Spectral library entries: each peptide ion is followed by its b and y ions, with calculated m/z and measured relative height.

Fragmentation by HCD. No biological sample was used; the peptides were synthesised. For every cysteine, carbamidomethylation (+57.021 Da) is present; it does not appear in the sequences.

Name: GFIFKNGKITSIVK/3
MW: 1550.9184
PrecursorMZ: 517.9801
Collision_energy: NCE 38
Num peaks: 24
147.113 100 y1
205.097 48 b2
246.181 58 y2
318.181 21 b3
359.265 7 y3
423.276 3 y8++
446.297 13 y4
465.250 4 b4
480.298 11 y9++
503.298 9 b9++
544.345 41 y10++
547.345 42 y5
553.821 4 b10++
597.338 3 b11++
617.880 61 y11++
660.429 33 y6
674.422 23 y12++
703.414 5 b13++
707.388 3 b6
788.524 4 y7
845.545 15 y8
959.588 38 y9
1087.683 9 y10
1193.668 2 b11

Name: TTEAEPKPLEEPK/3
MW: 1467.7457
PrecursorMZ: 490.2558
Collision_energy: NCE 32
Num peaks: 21
147.113 8 y1
203.103 43 b2
244.166 79 y2
332.145 3 b3
356.697 24 y6++
373.208 6 y3
403.182 5 b4
420.745 4 y7++
469.271 43 y8++
502.251 9 y4
532.225 1 b5
533.793 2 y9++
569.311 35 y10++
615.335 7 y5
633.832 81 y11++
684.356 47 y12++
712.388 100 y6
840.483 5 y7
937.535 48 y8
1066.578 4 y9
1137.615 3 y10

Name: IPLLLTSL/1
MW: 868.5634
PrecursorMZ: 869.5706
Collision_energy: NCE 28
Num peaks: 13
132.102 1 y1
211.144 24 b2
219.134 3 y2
320.182 6 y3
324.228 83 b3
433.266 3 y4
437.312 100 b4
546.350 6 y5
550.396 39 b5
651.444 15 b6
659.434 1 y6
738.476 6 b7
756.487 12 y7

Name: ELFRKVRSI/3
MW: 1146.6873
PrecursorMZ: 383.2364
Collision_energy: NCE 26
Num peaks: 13
132.102 1 y1
219.134 1 y2
237.655 2 y4++
243.134 2 b2
301.703 2 y5++
375.235 17 y3
379.753 34 y6++
453.288 100 y7++
465.288 2 b7++
474.303 18 y4
508.804 53 b8++
509.830 31 y8++
602.398 7 y5

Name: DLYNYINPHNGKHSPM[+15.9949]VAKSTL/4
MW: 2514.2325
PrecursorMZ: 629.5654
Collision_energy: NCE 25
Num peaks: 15
132.102 5 y1
229.118 33 b2
392.182 7 b3
431.739 4 y8++
506.225 3 b4
508.265 5 y14+++
540.616 17 y15+++
578.630 13 y16+++
616.325 29 y17+++
670.679 42 y18+++
708.693 61 y19+++
761.893 4 y14++
763.048 100 y20+++
810.420 15 y15++
867.441 6 y16++

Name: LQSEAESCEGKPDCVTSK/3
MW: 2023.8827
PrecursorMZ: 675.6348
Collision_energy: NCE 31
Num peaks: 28
147.113 3 y1
234.145 6 y2
242.150 38 b2
329.182 5 b3
335.193 9 y3
403.689 1 y7++
434.261 1 y4
458.225 1 b4
467.737 1 y8++
496.247 1 y9++
560.769 1 y10++
594.292 6 y5
640.784 4 y11++
658.304 2 b6
684.300 15 y12++
709.319 1 y6
748.821 9 y13++
784.340 21 y14++
806.371 28 y7
848.861 13 y15++
892.377 100 y16++
934.466 2 y8
939.896 1 b17++
956.407 5 y17++
991.488 6 y9
1120.530 2 y10
1280.561 2 y11
1367.593 3 y12